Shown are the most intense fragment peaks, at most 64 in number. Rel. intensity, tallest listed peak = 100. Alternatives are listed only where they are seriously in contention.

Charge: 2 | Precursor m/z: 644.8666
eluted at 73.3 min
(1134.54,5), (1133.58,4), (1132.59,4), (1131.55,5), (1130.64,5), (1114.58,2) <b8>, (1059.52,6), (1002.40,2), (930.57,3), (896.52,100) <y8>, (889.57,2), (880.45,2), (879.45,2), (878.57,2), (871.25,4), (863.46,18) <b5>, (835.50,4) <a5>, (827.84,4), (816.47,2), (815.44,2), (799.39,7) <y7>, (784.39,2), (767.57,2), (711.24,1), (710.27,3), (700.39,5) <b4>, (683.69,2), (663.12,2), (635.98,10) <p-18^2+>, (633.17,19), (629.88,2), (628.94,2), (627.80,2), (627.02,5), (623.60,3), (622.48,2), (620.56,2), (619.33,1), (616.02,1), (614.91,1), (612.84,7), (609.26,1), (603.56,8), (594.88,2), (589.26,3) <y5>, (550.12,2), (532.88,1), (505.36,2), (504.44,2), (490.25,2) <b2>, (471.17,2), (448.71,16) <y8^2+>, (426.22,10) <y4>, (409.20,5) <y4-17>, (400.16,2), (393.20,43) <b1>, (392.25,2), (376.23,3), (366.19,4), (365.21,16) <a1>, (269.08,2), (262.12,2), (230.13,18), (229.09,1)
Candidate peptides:
- (+229.16)-YPPLYPPGR | very high
Modifications: a TMT 6/10/11-plex tag on the N-terminus | Elemental formula: C60[13C]4H94N13[15N]O14 | Calculated monoisotopic mass: 1287.7178 Da | Mass error: +0.6 ppm | Intensity explained: 59% | Cleavages seen: 5 of 8 | Protein match: Diacylglycerol lipase-beta (DAGLB, Q8NCG7) | Organism: Homo sapiens | Neutral mass: 1287.719 Da | Order not fixed by the main ion series: P3-L4, P6-G8

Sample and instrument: The sample analysed here came from Homo sapiens. Sample conditions: run type: fraction series; strain: Jurkat; material: cells; health: T-cell acute lymphoblastic leukemia cell line; time: 4 hours; tmt channels: vehicle (DMSO) x3, ALV1 1 µM, ALV2 1 µM; fraction: 1. The sample was digested using trypsin. Data were collected with CID fragmentation on Orbitrap Fusion Lumos. MS2 resolution: low (0.5 m/z tolerance).